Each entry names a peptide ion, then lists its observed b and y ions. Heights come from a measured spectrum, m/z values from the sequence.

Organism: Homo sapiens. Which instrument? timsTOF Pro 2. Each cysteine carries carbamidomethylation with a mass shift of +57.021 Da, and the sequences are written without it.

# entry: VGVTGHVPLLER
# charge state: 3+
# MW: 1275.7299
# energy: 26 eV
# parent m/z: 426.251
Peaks
432.259 -> I=100 = y(7)++
551.294 -> I=33 = b(6)+
589.338 -> I=43 = y(11)++
627.382 -> I=15 = y(5)+
726.451 -> I=30 = y(6)+
863.510 -> I=23 = y(7)+
920.531 -> I=33 = y(8)+
1021.579 -> I=35 = y(9)+
$$$$

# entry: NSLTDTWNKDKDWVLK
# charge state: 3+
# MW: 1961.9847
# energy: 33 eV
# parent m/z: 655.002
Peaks
260.197 -> I=44 = y(2)+
315.166 -> I=72 = b(3)+
545.345 -> I=41 = y(4)+
573.319 -> I=20 = y(9)++
632.289 -> I=30 = b(6)+
660.372 -> I=36 = y(5)+
716.883 -> I=52 = y(11)++
774.396 -> I=100 = y(12)++
788.466 -> I=21 = y(6)+
818.368 -> I=49 = b(7)+
824.920 -> I=44 = y(13)++
881.462 -> I=96 = y(14)++
903.493 -> I=57 = y(7)+
924.978 -> I=33 = y(15)++
1331.711 -> I=26 = y(10)+
$$$$

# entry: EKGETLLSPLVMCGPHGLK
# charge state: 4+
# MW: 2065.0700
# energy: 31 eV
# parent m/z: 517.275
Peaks
258.145 -> I=67 = b(2)+
384.695 -> I=7 = y(7)++
386.216 -> I=83 = b(7)++
454.277 -> I=95 = y(4)+
545.257 -> I=62 = b(5)+
551.330 -> I=93 = y(5)+
556.291 -> I=74 = y(10)++
608.352 -> I=43 = y(6)+
658.341 -> I=43 = b(6)+
768.382 -> I=67 = y(7)+
899.423 -> I=100 = y(8)+
998.491 -> I=47 = y(9)+
1111.575 -> I=68 = y(10)+
$$$$

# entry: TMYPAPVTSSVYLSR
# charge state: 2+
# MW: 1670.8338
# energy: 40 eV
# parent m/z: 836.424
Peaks
375.235 -> I=100 = y(3)+
396.159 -> I=68 = b(3)+
493.212 -> I=99 = b(4)+
538.298 -> I=53 = y(4)+
564.249 -> I=84 = b(5)+
637.367 -> I=82 = y(5)+
724.399 -> I=76 = y(6)+
912.479 -> I=63 = y(8)+
948.450 -> I=63 = b(9)+
1011.547 -> I=57 = y(9)+
1108.600 -> I=25 = y(10)+
1276.690 -> I=63 = y(12)+
$$$$

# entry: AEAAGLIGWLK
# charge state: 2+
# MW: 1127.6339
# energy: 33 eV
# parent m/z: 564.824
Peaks
260.197 -> I=59 = y(2)+
272.124 -> I=93 = b(3)+
446.276 -> I=65 = y(3)+
503.298 -> I=99 = y(4)+
513.267 -> I=51 = b(6)+
616.382 -> I=55 = y(5)+
626.351 -> I=64 = b(7)+
729.466 -> I=100 = y(6)+
786.487 -> I=28 = y(7)+
857.524 -> I=41 = y(8)+
928.561 -> I=59 = y(9)+
1057.604 -> I=41 = y(10)+
$$$$

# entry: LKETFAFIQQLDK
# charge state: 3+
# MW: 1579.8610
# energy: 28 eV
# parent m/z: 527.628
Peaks
316.174 -> I=56 = y(5)++
372.716 -> I=66 = y(6)++
375.224 -> I=46 = y(3)+
503.282 -> I=32 = y(4)+
619.345 -> I=47 = b(5)+
631.341 -> I=53 = y(5)+
690.382 -> I=100 = b(6)+
744.425 -> I=45 = y(6)+
837.451 -> I=73 = b(7)+
891.493 -> I=28 = y(7)+
950.535 -> I=52 = b(8)+
962.531 -> I=52 = y(8)+
$$$$

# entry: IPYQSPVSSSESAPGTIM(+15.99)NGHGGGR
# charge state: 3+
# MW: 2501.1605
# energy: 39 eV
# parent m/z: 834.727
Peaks
346.183 -> I=60 = y(4)+
401.175 -> I=93 = y(8)++
483.242 -> I=60 = y(5)+
502.266 -> I=76 = b(4)+
540.264 -> I=100 = y(6)+
585.278 -> I=66 = y(12)++
589.298 -> I=44 = b(5)+
620.796 -> I=84 = y(13)++
654.307 -> I=43 = y(7)+
785.419 -> I=24 = b(7)+
801.342 -> I=58 = y(8)+
872.451 -> I=28 = b(8)+
914.426 -> I=28 = y(9)+
957.442 -> I=47 = y(20)++
1000.958 -> I=20 = y(21)++
1046.515 -> I=59 = b(10)+
1072.495 -> I=51 = y(11)+
1079.000 -> I=26 = b(21)++
1146.519 -> I=5 = y(23)++
1169.548 -> I=31 = y(12)+
1262.590 -> I=22 = b(12)+
1588.749 -> I=5 = b(16)+
$$$$

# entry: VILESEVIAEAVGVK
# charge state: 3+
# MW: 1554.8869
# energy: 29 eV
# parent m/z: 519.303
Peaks
326.244 -> I=91 = b(3)+
402.271 -> I=100 = y(4)+
473.308 -> I=51 = y(5)+
542.318 -> I=79 = b(5)+
602.351 -> I=70 = y(6)+
671.361 -> I=45 = b(6)+
673.388 -> I=75 = y(7)+
770.429 -> I=77 = b(7)+
786.472 -> I=40 = y(8)+
885.540 -> I=9 = y(9)+
$$$$

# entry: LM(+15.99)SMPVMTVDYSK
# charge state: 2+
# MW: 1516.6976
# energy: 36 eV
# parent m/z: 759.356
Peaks
261.127 -> I=87 = b(2)+
348.159 -> I=88 = b(3)+
479.199 -> I=55 = b(4)+
611.304 -> I=60 = y(5)+
675.320 -> I=65 = b(6)+
712.351 -> I=68 = y(6)+
843.392 -> I=60 = y(7)+
942.460 -> I=72 = y(8)+
1039.513 -> I=56 = y(9)+
1121.504 -> I=81 = b(10)+
1170.553 -> I=100 = y(10)+
1257.585 -> I=68 = y(11)+
$$$$

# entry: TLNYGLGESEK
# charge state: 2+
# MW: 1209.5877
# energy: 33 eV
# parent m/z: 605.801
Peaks
329.182 -> I=87 = b(3)+
549.267 -> I=100 = b(5)+
662.336 -> I=43 = y(6)+
662.351 -> I=79 = b(6)+
719.357 -> I=62 = y(7)+
719.372 -> I=55 = b(7)+
882.420 -> I=69 = y(8)+
996.463 -> I=45 = y(9)+
$$$$